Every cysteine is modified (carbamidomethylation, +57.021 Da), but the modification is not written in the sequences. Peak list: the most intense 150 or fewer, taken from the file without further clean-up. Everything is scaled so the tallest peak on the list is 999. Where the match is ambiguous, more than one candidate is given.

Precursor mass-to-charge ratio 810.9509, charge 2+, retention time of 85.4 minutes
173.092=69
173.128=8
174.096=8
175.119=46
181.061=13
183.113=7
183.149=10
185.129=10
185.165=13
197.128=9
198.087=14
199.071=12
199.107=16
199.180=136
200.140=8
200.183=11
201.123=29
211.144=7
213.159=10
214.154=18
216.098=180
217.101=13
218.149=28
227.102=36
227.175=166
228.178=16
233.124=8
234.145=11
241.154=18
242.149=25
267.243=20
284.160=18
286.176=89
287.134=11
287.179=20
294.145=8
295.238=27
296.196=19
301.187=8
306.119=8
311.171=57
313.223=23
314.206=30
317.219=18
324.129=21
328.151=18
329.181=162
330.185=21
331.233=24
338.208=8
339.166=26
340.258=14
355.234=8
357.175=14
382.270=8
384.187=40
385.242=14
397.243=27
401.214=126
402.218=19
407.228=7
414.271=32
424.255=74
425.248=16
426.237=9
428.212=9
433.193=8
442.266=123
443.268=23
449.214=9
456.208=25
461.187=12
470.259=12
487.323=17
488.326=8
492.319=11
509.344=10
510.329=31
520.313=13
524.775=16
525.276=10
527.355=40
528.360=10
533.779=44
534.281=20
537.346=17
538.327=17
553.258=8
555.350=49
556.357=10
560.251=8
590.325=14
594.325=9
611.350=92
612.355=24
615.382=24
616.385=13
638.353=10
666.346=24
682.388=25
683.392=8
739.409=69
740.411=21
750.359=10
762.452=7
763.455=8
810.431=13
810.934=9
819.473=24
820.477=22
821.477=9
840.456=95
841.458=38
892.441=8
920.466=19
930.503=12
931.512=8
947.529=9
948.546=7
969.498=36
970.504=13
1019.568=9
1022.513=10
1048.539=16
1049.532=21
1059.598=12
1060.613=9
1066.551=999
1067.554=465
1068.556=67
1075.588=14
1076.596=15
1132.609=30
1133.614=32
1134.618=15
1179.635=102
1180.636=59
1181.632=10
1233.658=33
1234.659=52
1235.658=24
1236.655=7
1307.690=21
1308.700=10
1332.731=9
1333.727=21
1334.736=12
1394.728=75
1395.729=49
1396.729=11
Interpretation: LLSQLPETGAPIPER
Confidence: 99%
Elemental formula: C72H121N19O23; Precursor error: -0.6 ppm; Intensity explained: 75%; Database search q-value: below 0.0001; Source protein: Peptidase, M16 family (SPO3370, Q5LN42); Species: Ruegeria pomeroyi; Measured neutral mass: 1619.887 Da
Identified fragments: int. LS-28 (173.128), y(1) (175.119), int. LS-18 (183.113), int. LP-28 (183.149), int. SQ-18 (198.087), int. PE-28 (199.107), a(2) (199.180), a(2)+i (200.183), int. LS (201.123), int. LP (211.144), int. QL-28 (214.154), int. SQ (216.098), int. SQ+i (217.101), int. PE (227.102), b(2) (227.175), b(2)+i (228.178), int. QL (242.149), y(2)-17 (287.134), b(3)-18 (296.196), int. LSQ-18 (311.171), b(3) (314.206), int. PET (328.151), int. LSQ (329.181), int. LSQ+i (330.185), y(3)-17 (384.187), y(3) (401.214), y(3)+i (402.218), a(4) (414.271), b(4)-18 (424.255), int. SQLP (426.237), b(4) (442.266), b(4)+i (443.268), int. PETGA (456.208), y(10)-18(2+) (524.775), y(10)-18(2+)+i (525.276), a(5) (527.355), a(5)+i (528.360), y(10)(2+) (533.779), y(10)(2+)+i (534.281), b(5)-17 (538.327), int. PETGAP (553.258), b(5) (555.350), b(5)+i (556.357), y(11)(2+) (590.325), y(5)-17 (594.325), y(5) (611.350), y(5)+i (612.355), y(6) (682.388), y(6)+i (683.392), y(7) (739.409), y(7)+i (740.411), y(8) (840.456), y(8)+i (841.458), y(9) (969.498), y(9)+i (970.504), y(10)-18 (1048.539), y(10)-17 (1049.532), y(10) (1066.551), y(10)+i (1067.554), y(10)+2i (1068.556), y(11) (1179.635), y(11)+i (1180.636), y(11)+2i (1181.632), y(12) (1307.690), y(12)+i (1308.700), y(13) (1394.728), y(13)+i (1395.729), y(13)+2i (1396.729)

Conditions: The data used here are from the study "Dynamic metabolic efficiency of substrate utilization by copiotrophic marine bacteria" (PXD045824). Species listed for the study: Alteromonas macleodii and Ruegeria pomeroyi DSS-3. Two copiotrophic marine bacteria, Ruegeria pomeroyi DSS-3 and Alteromonas macleodii MIT1002, were grown in batch culture on glucose, acetate, or both at equal carbon equivalents. Growth, uptake, respiration and gene and protein expression were followed through the growth cycle to understand determinants of bacterial growth and carbon use efficiency. Proteomes of biological triplicates were measured by label-free LC-MS/MS. Conditions of this sample: strain: DSS-3; material: cells; medium: acetate. Proteins were subjected to digestion with trypsin. Acquired on Orbitrap Fusion.